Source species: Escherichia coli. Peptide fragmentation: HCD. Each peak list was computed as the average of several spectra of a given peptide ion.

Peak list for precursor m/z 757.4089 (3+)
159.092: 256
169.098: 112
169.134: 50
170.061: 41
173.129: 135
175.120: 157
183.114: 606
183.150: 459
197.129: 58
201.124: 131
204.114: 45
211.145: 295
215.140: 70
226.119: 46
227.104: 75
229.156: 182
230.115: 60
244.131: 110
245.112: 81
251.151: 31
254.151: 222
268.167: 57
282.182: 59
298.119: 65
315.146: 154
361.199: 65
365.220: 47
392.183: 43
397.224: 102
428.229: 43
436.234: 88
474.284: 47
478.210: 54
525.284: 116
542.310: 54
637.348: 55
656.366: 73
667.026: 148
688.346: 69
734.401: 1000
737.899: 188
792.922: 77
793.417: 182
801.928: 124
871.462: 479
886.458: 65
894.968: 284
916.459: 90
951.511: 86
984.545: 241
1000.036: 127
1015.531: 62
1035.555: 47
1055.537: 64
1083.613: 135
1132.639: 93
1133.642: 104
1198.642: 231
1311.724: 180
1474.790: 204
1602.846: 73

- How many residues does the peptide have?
  The peptide has 18 residues.

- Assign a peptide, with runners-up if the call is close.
  VTAPLWQYLDVLHPYLWR (99%)

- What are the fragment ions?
  159.092 (Imm-W) | 169.098 (AP internal) | 173.129 (a2) | 175.120 (y1) | 183.114 (b2-H2O) | 183.150 (PL-CO internal) | 201.124 (b2) | 211.145 (PL internal) | 251.151 (LH internal) | 254.151 (b3-H2O) | 282.182 (APL internal) | 315.146 (WQ internal) | 361.199 (y2) | 392.183 (YLD internal) | 397.224 (PLW internal) | 428.229 (LWQ internal) | 436.234 (y6++) | 474.284 (y3) | 478.210 (WQY internal) | 525.284 (PLWQ internal) | 542.310 (y8++) | 637.348 (y4) | 656.366 (y10++) | 667.026 (y15+++) | 688.346 (PLWQY internal) | 734.401 (y5) | 737.899 (y11++) | 792.922 (y12-H2O++) | 793.417 (y12-NH3++) | 801.928 (y12++) | 871.462 (y6) | 886.458 (y13-NH3++) | 894.968 (y13++) | 951.511 (y14++) | 984.545 (y7) | 1000.036 (y15++) | 1035.555 (y16++) | 1083.613 (y8) | 1198.642 (y9) | 1311.724 (y10) | 1474.790 (y11) | 1602.846 (y12)